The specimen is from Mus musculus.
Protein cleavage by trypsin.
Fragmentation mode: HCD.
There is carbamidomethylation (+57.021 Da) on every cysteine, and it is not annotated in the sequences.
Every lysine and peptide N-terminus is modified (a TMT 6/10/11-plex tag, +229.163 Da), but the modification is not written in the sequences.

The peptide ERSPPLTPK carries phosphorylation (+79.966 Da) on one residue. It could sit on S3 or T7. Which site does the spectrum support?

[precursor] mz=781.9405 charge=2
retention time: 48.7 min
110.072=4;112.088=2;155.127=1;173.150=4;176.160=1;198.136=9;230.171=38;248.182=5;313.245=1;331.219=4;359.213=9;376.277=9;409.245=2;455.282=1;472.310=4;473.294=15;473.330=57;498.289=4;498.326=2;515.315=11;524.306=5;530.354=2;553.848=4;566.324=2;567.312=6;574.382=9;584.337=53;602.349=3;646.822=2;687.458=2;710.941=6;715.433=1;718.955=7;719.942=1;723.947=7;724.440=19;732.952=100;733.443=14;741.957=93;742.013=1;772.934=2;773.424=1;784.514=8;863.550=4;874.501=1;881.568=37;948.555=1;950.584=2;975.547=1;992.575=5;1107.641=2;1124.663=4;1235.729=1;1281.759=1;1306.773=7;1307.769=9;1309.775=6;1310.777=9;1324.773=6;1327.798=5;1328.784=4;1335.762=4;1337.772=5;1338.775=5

Checked against y3 at 574.382, y5 at 784.514 and y6 at 881.568: S3 fits, no fit for T7. Position of the modification: S3. Written out: ERS[Phospho]PPLTPK.

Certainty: near certain, 99%
Matched peaks:
ion	m/z
y1	376.277
y2	473.330
y3	574.382
y4	687.458
y5	784.514
y6	881.568
b1	359.213
b2	515.315
y6-H2O	863.550
y7-H3PO4	950.584
y8-H3PO4²⁺	553.848
b2-NH3	498.289
b3-H3PO4	584.337
b7-H3PO4	992.575
a1	331.219
precursor-H3PO4²⁺	732.952
precursor-H2O²⁺	772.934
precursor-NH3²⁺	773.424
int. PPLT	409.245
immonium R-NH3	112.088
intact tag	230.171